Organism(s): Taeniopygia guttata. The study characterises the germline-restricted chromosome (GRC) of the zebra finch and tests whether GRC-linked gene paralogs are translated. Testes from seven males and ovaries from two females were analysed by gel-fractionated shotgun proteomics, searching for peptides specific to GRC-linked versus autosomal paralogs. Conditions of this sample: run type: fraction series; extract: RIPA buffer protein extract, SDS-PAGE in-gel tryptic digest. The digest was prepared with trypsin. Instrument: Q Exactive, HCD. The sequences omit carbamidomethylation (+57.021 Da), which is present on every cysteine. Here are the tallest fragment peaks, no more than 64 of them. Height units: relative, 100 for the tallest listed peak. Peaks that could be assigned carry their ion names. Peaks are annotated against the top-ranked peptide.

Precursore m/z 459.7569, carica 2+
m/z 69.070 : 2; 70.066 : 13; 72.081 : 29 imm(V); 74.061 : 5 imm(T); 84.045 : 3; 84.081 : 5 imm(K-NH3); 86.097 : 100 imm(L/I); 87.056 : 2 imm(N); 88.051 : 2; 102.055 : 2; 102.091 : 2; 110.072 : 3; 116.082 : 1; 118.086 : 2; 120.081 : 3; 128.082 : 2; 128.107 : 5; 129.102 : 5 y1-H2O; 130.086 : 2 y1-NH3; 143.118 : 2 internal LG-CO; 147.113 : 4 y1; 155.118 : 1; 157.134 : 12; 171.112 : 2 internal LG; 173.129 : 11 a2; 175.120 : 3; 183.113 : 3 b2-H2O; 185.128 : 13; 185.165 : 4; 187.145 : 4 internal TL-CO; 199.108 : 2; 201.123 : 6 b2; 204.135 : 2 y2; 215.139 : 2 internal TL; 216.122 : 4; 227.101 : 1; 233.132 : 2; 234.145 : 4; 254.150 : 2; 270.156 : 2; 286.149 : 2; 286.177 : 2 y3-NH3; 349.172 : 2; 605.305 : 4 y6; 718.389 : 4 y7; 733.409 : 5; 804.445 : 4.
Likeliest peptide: VTLGMNVGK (99%)
Mass error: -1.3 ppm
Explained intensity: 65%
Bonds covered: 4 of 8
Stretches of unproven order: V1-T2, G4-V7